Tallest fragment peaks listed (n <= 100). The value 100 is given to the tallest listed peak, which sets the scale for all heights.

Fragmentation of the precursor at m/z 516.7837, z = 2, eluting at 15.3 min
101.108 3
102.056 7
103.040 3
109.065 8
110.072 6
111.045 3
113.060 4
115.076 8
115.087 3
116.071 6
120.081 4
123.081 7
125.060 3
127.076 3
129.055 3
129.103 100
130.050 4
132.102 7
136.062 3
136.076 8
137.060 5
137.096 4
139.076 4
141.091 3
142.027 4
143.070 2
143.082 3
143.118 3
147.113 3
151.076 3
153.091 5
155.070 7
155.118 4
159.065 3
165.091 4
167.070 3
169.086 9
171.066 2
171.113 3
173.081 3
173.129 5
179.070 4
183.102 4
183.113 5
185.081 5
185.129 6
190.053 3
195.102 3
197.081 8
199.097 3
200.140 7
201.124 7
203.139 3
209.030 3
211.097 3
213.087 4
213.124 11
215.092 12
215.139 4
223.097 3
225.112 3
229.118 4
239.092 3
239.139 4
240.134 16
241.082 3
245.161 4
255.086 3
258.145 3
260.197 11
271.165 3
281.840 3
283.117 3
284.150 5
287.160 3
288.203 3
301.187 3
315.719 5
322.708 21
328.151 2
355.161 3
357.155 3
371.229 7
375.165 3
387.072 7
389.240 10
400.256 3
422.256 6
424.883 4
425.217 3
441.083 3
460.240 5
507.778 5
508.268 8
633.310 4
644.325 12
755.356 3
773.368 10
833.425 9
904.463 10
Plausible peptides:
  KATVEDEKL | 99%
PTMs: none
Chemical formula: C44H77N11O17
Mass error: +2.9 ppm
Cleavages seen: 7 of 8
Observed mass: 1031.553 Da
Peaks accounted for: 101.11 is a(1) | 102.06 is immonium E | 132.10 is y(1) | 183.11 is b(2)-NH3 | 200.14 is b(2) | 260.20 is y(2) | 301.19 is b(3) | 371.23 is y(3)-H2O | 389.24 is y(3) | 400.26 is b(4) | 507.78 is parent-H2O^2 | 508.27 is parent-NH3^2 | 633.31 is y(5) | 644.33 is b(6) | 755.36 is b(7)-H2O | 773.37 is b(7) | 833.43 is y(7) | 904.46 is y(8)

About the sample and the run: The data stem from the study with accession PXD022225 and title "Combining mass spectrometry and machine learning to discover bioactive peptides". Taxon: Mus musculus. Conditions of this sample: material: brain; strain: C57BL/KS; genotype: Lepr db/+; health: lean control; time: age 15 weeks. Was there a digestion step? No, the peptides were measured without protease treatment. Fragmentation | HCD.